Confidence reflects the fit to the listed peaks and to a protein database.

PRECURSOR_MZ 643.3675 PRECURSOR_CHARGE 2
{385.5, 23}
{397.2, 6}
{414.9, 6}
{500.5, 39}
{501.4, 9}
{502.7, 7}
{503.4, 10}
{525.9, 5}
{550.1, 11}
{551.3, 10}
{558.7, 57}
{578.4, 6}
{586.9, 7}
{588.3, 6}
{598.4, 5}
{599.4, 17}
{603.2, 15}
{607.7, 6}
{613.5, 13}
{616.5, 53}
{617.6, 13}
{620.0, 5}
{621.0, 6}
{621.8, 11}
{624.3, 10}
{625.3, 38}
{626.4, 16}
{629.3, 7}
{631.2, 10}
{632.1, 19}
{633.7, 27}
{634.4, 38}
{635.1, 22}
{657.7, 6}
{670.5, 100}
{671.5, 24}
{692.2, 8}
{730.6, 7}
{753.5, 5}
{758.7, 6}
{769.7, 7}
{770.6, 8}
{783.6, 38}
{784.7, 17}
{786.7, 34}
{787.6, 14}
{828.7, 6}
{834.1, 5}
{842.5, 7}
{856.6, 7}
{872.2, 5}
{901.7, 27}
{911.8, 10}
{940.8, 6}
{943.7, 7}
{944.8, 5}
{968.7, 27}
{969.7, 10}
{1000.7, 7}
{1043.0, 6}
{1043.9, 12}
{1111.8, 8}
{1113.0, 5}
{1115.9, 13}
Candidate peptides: {"GIFGQLGLDPLR": "high, 99%"}
Elemental formula: C59H96N16O16
Calculated mass: 1284.7190 Da
Explained intensity: 62%
Bonds covered: 9 of 11
Residues whose order the peaks leave open: G1-I2, P10-L11
Assignments: [(385.5, "y3"), (500.5, "y4"), (613.5, "y5"), (670.5, "y6"), (783.6, "y7"), (911.8, "y8"), (968.7, "y9"), (1115.9, "y10"), (558.7, "y10^2+"), (503.4, "b5"), (616.5, "b6"), (786.7, "b8"), (901.7, "b9"), (1111.8, "b11"), (598.4, "b6-H2O"), (599.4, "b6-NH3"), (769.7, "b8-NH3"), (634.4, "precursor-H2O^2+"), (501.4, "y4 iso1"), (617.6, "b6 iso1"), (671.5, "y6 iso1"), (784.7, "y7 iso1"), (787.6, "b8 iso1"), (969.7, "y9 iso1"), (1113.0, "b11 iso1")]

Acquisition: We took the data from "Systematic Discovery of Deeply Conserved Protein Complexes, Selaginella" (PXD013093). The sample was prepared from Selaginella moellendorffii. Experimental condition: run type: fraction series; material: green tissue; extract: native protein extract, size exclusion chromatography; fraction: SEC fraction 03. Proteins were digested with trypsin. Instrument for these spectra: Orbitrap Fusion Lumos. MS2 resolution: low (0.5 m/z tolerance).